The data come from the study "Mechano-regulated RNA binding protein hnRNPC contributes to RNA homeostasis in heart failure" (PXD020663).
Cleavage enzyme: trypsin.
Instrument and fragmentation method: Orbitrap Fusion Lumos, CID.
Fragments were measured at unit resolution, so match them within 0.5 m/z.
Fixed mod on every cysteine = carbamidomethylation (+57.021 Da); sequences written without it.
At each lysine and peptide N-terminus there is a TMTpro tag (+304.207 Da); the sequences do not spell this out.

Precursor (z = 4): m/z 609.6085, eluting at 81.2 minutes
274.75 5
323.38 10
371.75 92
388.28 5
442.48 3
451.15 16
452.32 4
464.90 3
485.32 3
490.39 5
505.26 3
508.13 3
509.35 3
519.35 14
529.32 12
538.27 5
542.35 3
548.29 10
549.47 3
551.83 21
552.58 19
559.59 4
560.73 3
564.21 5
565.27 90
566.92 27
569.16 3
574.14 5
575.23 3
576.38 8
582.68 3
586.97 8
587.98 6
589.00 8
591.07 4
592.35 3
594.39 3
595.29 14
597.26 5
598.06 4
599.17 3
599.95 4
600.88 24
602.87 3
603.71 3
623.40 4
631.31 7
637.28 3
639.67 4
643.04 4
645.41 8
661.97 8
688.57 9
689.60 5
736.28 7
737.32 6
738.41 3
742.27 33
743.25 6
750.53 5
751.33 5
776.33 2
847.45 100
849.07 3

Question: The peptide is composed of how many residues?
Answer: 13 residues.

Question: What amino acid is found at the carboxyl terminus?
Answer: Lysine (K).

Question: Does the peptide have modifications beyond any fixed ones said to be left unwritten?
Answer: No reportable modification.

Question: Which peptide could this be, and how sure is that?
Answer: FFSELEFGKPPPK, secure, 99%

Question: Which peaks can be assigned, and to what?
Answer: [(323.38, "y3++"), (371.75, "y4++"), (451.15, "y1"), (529.32, "b6++"), (548.29, "y2"), (549.47, "y2 isotope"), (645.41, "y3"), (742.27, "y4"), (743.25, "y4 isotope"), (847.45, "b9++")]